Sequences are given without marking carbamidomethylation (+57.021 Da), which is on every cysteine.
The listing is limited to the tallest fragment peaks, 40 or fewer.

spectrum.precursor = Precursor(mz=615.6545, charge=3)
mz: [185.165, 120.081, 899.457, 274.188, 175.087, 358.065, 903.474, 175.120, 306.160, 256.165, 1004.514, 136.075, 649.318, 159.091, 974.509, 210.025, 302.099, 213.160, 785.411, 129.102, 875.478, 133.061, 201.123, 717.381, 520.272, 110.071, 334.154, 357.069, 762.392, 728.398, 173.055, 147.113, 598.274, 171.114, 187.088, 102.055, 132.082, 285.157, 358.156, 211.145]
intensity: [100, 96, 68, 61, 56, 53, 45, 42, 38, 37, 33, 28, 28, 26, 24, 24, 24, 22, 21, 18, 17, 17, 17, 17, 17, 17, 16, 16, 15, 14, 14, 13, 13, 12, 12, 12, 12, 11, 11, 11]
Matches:
  VLGDEVDIEIIEAHHR (90%)
PTMs: none | Calculated mass: 1843.9428 Da | Mass error: -0.6 ppm | Matched intensity: 29% | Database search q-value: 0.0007
Fragment annotation:
immonium E	102.055
immonium H	110.071
y1	175.120
a2	185.165
b2	213.160
int GDE	302.099
y4	520.272
y5	649.318
y6	762.392
y7	875.478
y8	1004.514

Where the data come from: The protease here was trypsin. Instrument used: Orbitrap Fusion. Multiply charged fragments may be listed at their singly charged m/z, since the data were charge-deconvoluted.